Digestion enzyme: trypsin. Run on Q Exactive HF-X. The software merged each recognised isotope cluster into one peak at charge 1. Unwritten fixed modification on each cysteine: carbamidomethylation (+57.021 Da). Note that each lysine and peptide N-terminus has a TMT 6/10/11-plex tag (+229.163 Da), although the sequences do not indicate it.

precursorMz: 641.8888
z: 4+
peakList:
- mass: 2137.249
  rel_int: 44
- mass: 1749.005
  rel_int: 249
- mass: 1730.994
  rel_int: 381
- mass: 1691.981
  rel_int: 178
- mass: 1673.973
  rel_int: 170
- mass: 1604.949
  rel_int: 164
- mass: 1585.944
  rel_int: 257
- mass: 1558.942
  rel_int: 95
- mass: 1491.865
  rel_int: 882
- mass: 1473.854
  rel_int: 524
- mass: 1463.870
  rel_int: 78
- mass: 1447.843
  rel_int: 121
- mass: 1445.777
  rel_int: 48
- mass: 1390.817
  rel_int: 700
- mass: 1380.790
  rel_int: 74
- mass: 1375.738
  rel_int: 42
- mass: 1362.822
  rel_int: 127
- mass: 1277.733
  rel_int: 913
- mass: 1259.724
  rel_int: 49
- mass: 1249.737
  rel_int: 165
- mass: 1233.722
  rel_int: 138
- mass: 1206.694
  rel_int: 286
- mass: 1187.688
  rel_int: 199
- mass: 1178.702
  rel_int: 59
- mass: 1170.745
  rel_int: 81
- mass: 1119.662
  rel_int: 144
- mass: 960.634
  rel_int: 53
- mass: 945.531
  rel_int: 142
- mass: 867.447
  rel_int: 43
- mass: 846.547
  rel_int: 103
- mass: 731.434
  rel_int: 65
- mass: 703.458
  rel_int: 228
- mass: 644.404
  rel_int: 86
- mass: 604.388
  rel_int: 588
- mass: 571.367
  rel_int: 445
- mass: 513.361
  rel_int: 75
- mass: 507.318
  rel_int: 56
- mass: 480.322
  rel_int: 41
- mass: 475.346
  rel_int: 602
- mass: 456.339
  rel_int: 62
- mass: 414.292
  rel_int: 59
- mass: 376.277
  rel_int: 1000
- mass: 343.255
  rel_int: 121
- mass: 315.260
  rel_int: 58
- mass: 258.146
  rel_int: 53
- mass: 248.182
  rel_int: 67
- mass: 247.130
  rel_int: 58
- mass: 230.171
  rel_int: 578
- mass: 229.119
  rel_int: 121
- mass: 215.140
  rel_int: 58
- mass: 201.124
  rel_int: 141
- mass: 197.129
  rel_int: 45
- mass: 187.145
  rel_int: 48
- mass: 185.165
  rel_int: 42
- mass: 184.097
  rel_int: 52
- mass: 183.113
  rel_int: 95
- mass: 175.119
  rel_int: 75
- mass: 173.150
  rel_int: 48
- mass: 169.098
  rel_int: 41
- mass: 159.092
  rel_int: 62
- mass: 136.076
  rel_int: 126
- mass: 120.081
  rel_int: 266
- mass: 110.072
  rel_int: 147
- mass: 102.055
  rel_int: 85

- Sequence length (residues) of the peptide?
  The peptide has 18 residues.

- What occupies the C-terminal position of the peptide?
  Lysine (K)

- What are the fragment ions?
  y1+ +K: 376.277
y2+ +V: 475.346
y3+ +E: 604.388
y4+ +V: 703.458
y10++: 644.404
b4+: 846.547
b5++ +L: 480.322
b6+ +C: 1119.662
b7+ +S: 1206.694
b8+ +A: 1277.733
b9+ +L: 1390.817
b10+ +T: 1491.865
b11+ +L: 1604.949
b12+ +S: 1691.981
b13+ +G: 1749.005
b8-H2O+: 1259.724
b10-H2O+: 1473.854
b12-H2O+: 1673.973
b13-H2O+: 1730.994
a7+: 1178.702
a8+: 1249.737
a9+: 1362.822
a10+: 1463.870
int. LS-H2O: 183.113
int. LT-CO: 187.145
int. LT-H2O: 197.129
int. LS: 201.124
int. LT: 215.140
int. VE: 229.119
int. LSG: 258.146
immonium E: 102.055
intact tag: 230.171

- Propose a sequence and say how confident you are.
  TASKLCSALTLSGLVEVK
Confidence: almost certain

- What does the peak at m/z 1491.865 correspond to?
  The ion observed at m/z 1491.865 is b10+. It represents the first 10 residues (TASKLCSALT), charge 1+.

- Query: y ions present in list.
  y1, y2, y3, y4 and y10.

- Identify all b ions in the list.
  b4, b5, b6, b7, b8, b9, b10, b11, b12 and b13.

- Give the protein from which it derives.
  Anamorsin (CIAPIN1, Q6FI81), residues 111 to 128.